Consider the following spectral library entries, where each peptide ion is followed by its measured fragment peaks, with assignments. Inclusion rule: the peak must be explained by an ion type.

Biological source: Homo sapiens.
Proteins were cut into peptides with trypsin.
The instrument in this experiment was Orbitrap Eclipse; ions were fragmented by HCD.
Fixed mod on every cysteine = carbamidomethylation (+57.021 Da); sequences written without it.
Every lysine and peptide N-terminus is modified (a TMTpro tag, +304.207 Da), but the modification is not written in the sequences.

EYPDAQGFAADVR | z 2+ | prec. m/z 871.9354
274.186|999 = y2;
934.470|452 = y9;
434.255|273 = b1;
175.118|217 = y1;
597.318|167 = b2;
1309.611|161 = y12;
1146.549|158 = y11;
809.396|138 = b4;
305.213|64 = whole tag;
1469.679|59 = b11;
1065.515|53 = b7;
569.323|49 = a2;
406.261|49 = a1;
257.160|48 = y2-NH3;
735.378|46 = y7;
136.075|46 = imm. Y;
412.181|44 = internal-PDAQ
Certainty: 99%

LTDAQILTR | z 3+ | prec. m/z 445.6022
634.371|999 = b3;
502.333|634 = y4;
389.249|598 = y3;
418.297|477 = b1;
305.213|427 = whole tag;
705.408|384 = b4;
175.118|344 = y1;
613.364|297 = y5-NH3;
276.165|256 = y2;
630.391|218 = y5;
259.139|187 = y2-NH3;
501.334|163 = b2-H2O;
833.465|143 = b5;
519.344|134 = b2;
158.092|127 = y1-NH3;
390.302|125 = a1;
616.360|112 = b3-H2O
Certainty: 99%

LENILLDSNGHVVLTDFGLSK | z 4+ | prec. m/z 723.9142
538.351|999 = y2;
451.319|495 = y1;
805.446|473 = b12++;
755.912|466 = b11++;
854.980|419 = b13++;
120.080|350 = imm. F;
774.467|345 = b4;
661.383|344 = b3;
1019.559|308 = b16++;
887.550|217 = b5;
110.071|157 = imm. H;
911.521|155 = b14++;
1373.756|143 = b10;
708.455|122 = y4;
1115.661|106 = b7;
1000.636|89 = b6;
796.441|81 = b12-H2O++;
953.041|76 = b15-H2O++;
1010.552|75 = b16-H2O++;
305.214|71 = whole tag;
846.467|59 = b13-NH3++;
418.299|55 = b1
Certainty: 99%